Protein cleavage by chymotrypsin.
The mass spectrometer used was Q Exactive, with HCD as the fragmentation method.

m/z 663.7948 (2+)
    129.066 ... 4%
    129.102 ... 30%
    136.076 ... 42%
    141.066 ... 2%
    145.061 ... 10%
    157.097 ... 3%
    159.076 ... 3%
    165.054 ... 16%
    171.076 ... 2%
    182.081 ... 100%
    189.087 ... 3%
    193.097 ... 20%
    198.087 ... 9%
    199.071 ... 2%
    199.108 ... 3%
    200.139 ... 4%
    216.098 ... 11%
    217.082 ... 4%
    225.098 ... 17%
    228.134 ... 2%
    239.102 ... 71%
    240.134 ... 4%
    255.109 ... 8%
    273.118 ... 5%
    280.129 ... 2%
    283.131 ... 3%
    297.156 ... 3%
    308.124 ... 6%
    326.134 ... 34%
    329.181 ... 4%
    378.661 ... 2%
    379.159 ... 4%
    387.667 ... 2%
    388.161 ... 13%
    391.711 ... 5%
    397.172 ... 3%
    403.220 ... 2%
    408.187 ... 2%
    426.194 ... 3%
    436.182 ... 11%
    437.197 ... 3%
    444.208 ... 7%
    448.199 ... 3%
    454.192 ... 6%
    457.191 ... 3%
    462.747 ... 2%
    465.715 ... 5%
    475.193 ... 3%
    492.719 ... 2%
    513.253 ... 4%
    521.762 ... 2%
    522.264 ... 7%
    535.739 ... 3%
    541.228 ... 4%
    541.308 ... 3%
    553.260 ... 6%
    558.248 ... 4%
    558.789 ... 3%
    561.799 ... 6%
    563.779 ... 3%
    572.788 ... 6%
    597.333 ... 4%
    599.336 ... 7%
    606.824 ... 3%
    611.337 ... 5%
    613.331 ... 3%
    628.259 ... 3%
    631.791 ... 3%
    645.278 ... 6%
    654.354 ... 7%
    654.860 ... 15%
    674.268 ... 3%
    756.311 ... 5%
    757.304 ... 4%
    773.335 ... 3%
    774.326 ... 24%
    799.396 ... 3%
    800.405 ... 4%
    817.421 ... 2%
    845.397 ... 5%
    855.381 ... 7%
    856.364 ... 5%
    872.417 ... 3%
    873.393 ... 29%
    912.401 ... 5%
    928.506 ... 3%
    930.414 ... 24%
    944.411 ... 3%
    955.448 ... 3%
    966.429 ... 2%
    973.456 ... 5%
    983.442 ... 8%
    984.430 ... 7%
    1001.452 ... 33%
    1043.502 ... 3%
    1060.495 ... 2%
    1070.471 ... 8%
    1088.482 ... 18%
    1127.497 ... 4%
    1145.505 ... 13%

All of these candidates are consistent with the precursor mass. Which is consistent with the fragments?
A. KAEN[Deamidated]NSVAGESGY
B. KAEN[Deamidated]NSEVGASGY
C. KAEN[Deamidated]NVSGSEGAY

Choice B (KAEN[Deamidated]NSEVGASGY). Per candidate, the matched b and y ions number 12 for A, 20 for B and 6 for C.

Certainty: fairly confident
Explained peaks:
mz,ion
182.081,y1+
239.102,y2+
136.076,immonium Y
326.134,y3+
1001.452,b10+
129.102,internal VG-CO
873.393,b8+
774.326,b7+
930.414,b9+
1088.482,b11+
1145.505,b12+
436.182,y5-H2O+
216.098,internal GAS
145.061,internal SG
198.087,internal GAS-H2O
983.442,b10-H2O+
1070.471,b11-H2O+
444.208,b4+
855.381,b8-H2O+
984.430,b10-NH3+
645.278,b6+
454.192,y5+
553.260,y6+
308.124,y3-H2O+
912.401,b9-H2O+
845.397,a8+
856.364,b8-NH3+
973.456,a10+
273.118,internal GASG
465.715,b9++
756.311,b7-H2O+
1127.497,b12-H2O+
379.159,y4-H2O+
129.066,internal GA
558.248,b5+
217.082,internal SE
541.228,b5-NH3+
200.139,b2+
329.181,b3+
757.304,b7-NH3+
397.172,y4+
535.739,b11-H2O++
426.194,b4-H2O+
159.076,internal AS
437.197,b8++
157.097,internal VG
189.087,internal SE-CO
628.259,b6-NH3+
1060.495,a11+
228.134,internal VGA
378.661,b7-H2O++
387.667,b7++
141.066,internal AS-H2O
199.071,internal SE-H2O
492.719,b10-NH3++